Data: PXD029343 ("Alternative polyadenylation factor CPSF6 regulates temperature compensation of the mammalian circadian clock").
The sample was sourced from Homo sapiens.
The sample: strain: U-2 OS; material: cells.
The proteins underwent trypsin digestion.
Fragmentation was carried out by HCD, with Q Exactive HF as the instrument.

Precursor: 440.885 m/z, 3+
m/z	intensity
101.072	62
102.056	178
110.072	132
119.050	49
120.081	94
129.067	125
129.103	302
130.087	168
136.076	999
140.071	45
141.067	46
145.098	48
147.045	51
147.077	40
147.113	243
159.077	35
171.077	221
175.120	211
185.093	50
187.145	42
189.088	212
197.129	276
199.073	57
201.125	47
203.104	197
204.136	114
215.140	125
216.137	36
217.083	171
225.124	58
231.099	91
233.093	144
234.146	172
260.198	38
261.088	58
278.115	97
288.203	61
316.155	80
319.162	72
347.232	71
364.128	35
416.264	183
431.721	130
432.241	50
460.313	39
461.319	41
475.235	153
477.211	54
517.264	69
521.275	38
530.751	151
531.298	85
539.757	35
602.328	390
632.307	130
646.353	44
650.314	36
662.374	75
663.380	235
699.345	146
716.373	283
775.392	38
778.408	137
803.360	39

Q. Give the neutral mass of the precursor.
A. 1319.633 Da [(m/z − 1.00728) × 3].

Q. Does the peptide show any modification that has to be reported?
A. No.

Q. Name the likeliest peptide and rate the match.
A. ELESSEDRLDK
Certainty: 0.99
Lower-ranked matches: none

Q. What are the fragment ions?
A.
a1: 102.056
y1-H2O: 129.103
y1-NH3: 130.087
y1: 147.113
a2: 215.140
b2-H2O: 225.124
y7++: 431.721
y8++: 475.235
y9-H2O++: 530.751
y9++: 539.757
y5: 646.353
y6: 775.392

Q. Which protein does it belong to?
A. Leucine zipper protein 1 (LUZP1, Q86V48), residues 164 to 174.

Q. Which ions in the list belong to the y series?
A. y1, y5, y6, y7, y8 and y9.

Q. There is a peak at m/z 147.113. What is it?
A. What appears at m/z 147.113 is y1, namely the last residue (K), charge 1+.

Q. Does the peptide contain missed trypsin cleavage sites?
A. The sequence shows 1: after R8.